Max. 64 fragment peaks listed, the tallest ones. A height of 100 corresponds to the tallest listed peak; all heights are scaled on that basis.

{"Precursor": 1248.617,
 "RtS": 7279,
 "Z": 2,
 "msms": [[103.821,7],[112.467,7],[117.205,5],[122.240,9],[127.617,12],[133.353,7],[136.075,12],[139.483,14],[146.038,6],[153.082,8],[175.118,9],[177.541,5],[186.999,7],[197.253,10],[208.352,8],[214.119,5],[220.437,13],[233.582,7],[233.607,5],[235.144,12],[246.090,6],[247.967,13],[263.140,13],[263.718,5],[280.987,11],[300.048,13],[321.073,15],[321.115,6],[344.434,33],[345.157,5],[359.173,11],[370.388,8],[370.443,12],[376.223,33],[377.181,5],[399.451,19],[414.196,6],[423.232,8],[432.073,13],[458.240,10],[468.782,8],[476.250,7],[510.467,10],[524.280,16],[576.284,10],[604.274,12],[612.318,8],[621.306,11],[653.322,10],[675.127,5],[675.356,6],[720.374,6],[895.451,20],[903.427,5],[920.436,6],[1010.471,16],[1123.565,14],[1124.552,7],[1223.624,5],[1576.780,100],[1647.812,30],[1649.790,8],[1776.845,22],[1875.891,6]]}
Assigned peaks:
175.118 y1
423.232 y3
524.280 y4
653.322 y5
895.451 y7
1010.471 y8
1123.565 y9
1576.780 y13
1647.812 y14
1776.845 y15
263.140 b2
376.223 b3
621.306 b5
720.374 b6
604.274 b5-17
903.427 b8-17
235.144 a2
214.119 int. NV
246.090 int. MN
345.157 int. MNV
359.173 int. LMN
414.196 int. NVEA
458.240 int. VLMN
136.075 Y immonium
Likeliest peptide: YVLMNVEAPQEVIDELETTFR
How sure: 99%
Other candidates: n/a
Modifications: none
Matched intensity: 52%
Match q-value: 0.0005
Neutral mass: 2495.219 Da
Residues whose order the peaks leave open: Y1-V2, M4-N5, P9-V12, E15-L16, T19-F20

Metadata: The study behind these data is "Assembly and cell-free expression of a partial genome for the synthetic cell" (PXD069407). Recorded for this sample: material: cell-free expression reaction (PURE system); time: 16 h at 37 °C; extract: tryptic digest. Proteolysis was carried out with trypsin. The mass spectrometer was Q Exactive.